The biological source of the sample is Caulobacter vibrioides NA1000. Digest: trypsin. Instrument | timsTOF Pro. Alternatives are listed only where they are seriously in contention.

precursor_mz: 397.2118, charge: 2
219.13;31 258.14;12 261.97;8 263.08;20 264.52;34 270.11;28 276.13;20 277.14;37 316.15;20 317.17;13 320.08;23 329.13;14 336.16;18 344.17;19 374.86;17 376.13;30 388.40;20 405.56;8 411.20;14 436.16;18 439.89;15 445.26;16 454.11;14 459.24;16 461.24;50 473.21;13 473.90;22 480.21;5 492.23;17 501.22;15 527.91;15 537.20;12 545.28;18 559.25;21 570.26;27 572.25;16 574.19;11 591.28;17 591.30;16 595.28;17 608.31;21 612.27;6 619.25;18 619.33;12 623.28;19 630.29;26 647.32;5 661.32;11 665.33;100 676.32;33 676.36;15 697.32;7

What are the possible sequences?
KGFGAGEK
P(correct): 95%

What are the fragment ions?
- 258.14: y2-H2O
- 316.15: y3-NH3
- 461.24: y5
- 591.28: y6-NH3
- 608.31: y6
- 630.29: b7-NH3
- 647.32: b7
- 665.33: y7

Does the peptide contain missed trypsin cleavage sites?
1, namely after K1.